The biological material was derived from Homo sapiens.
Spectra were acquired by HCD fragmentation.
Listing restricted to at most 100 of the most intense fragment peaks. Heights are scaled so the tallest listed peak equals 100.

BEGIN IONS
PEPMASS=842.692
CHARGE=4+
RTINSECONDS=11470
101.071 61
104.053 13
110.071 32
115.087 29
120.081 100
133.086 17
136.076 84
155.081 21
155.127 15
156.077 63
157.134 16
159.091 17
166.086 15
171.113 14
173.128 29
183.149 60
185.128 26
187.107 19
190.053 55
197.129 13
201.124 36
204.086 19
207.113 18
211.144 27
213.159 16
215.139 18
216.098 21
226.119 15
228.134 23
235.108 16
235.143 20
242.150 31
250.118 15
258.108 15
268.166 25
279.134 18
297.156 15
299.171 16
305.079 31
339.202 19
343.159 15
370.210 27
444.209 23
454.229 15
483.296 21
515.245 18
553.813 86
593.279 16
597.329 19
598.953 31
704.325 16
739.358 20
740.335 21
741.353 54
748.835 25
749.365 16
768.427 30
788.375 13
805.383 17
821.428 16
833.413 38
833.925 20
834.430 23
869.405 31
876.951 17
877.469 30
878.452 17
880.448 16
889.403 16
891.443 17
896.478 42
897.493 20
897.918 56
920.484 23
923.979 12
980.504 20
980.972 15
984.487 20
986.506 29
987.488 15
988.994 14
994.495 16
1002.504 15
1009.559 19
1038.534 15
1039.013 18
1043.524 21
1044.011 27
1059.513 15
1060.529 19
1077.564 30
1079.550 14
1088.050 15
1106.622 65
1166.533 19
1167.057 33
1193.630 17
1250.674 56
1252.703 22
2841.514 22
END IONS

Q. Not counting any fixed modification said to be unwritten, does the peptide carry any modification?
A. Yes, the following: carbamidomethylation on C14.

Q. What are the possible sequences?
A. VSQEAIENGIHSAC[Carbamidomethyl]LQGPLLGSPIQDVAITLH
How sure: 99%

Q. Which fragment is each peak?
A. imm(Q) 101.071, imm(H) 110.071, y1+ 156.077, b2+ 187.107, y4++ 242.150, internal GPL 268.166, b3-H2O+ 297.156, internal LQG 299.171, internal PIQ 339.202, internal QDV 343.159, y3+ 370.210, b4+ 444.209, internal PIQD 454.229, y4+ 483.296, b5+ 515.245, y10++ 553.813, y11++ 597.329, b7-H2O+ 739.358, b7-NH3+ 740.335, b14++ 748.835, y7+ 768.427, b15++ 805.383, b16++ 869.405, b17-NH3++ 889.403, y8+ 896.478, b17++ 897.918, b19-NH3++ 994.495, y9+ 1009.559, b21-NH3++ 1079.550, b21++ 1088.050, y10+ 1106.622, y11+ 1193.630, y12+ 1250.674

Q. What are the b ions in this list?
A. b2, b4, b5, b14, b15, b16, b17 and b21.

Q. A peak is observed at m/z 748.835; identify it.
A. The peak at m/z 748.835 comes from b14++, that is, the first 14 residues (VSQEAIENGIHSAC), charge 2+.

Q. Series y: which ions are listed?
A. y1, y3, y4, y7, y8, y9, y10, y11 and y12.

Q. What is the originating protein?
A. Ribosome-releasing factor 2, mitochondrial (GFM2, Q969S9), residues 622 to 653.